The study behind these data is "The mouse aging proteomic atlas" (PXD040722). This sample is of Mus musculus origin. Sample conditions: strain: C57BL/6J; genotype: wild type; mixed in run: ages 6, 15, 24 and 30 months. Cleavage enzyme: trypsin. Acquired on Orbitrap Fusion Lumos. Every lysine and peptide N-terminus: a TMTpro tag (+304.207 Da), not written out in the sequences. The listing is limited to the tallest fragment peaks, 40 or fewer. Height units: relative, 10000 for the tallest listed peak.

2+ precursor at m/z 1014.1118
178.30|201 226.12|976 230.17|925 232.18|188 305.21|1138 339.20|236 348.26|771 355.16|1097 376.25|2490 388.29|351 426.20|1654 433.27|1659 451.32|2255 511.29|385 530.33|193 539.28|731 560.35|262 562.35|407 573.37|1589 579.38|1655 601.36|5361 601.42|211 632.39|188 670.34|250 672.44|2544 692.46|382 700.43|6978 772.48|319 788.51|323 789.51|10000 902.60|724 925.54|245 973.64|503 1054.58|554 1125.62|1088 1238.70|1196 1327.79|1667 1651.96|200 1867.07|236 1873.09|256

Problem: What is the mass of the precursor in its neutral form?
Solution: Subtract 1.00728 from the m/z and multiply the result by 2: 2026.209 Da.

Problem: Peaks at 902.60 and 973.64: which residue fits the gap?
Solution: The difference is 71.04, which corresponds to alanine (A), residue mass 71.04.

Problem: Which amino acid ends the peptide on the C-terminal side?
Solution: It is lysine (K).

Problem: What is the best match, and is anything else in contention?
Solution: AGPAVPQEAIPLQK - secure, 99%

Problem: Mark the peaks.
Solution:
m/z 789.51: y4
m/z 700.43: b5
m/z 601.36: b4
m/z 672.44: a5
m/z 376.25: b1
m/z 451.32: y1
m/z 1327.79: y9
m/z 433.27: b2
m/z 579.38: y2
m/z 426.20: PQEA internal
m/z 573.37: a4
m/z 1238.70: b10
m/z 305.21: intact tag
m/z 355.16: PQE internal
m/z 1125.62: b9
m/z 226.12: PQ internal
m/z 348.26: a1
m/z 539.28: PQEAI internal
m/z 902.60: y5
m/z 1054.58: b8
m/z 973.64: y6
m/z 562.35: y2-NH3
m/z 692.46: y3
m/z 772.48: y4-NH3
m/z 925.54: b7
m/z 339.20: PLQ internal
m/z 1651.96: y13
m/z 530.33: b3

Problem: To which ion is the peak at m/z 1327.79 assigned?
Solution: mz=1327.79; ion=y9; description=the last 9 residues (PQEAIPLQK), charge 1+